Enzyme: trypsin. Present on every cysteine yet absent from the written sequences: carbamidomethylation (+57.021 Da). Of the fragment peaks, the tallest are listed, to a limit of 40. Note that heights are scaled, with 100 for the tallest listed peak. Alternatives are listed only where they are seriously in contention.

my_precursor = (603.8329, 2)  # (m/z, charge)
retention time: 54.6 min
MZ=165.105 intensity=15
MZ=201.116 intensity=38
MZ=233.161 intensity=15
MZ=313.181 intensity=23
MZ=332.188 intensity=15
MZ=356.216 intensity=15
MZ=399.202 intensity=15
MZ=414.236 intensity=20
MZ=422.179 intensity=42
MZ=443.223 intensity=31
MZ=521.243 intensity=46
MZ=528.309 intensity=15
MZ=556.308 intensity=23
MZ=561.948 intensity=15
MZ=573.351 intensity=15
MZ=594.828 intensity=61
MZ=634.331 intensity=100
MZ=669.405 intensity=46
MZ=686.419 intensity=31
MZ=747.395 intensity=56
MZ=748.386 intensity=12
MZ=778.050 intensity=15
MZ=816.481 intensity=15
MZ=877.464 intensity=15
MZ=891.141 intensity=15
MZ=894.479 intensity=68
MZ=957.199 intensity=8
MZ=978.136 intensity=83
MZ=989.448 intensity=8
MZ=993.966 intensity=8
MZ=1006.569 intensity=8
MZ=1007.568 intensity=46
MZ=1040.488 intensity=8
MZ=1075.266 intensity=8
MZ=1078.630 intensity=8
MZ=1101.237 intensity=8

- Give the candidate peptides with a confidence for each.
  QALFLLVCSR
Posterior probability: 99%

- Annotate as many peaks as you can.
  313.181 [b3] | 422.179 [y3] | 443.223 [b4-NH3] | 521.243 [y4] | 556.308 [b5-NH3] | 594.828 [precursor-H2O++] | 634.331 [y5] | 669.405 [b6-NH3] | 686.419 [b6] | 877.464 [y7-NH3] | 894.479 [y7] | 1007.568 [y8]

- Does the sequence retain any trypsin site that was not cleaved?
  No site was missed.

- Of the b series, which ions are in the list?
  b3 and b6.

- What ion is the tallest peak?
  The peak at m/z 634.331 is assigned to y5, which represents the last 5 residues (LVCSR), charge 1+.

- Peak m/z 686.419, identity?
  Peak at m/z 686.419, assigned b6: the first 6 residues (QALFLL), charge 1+.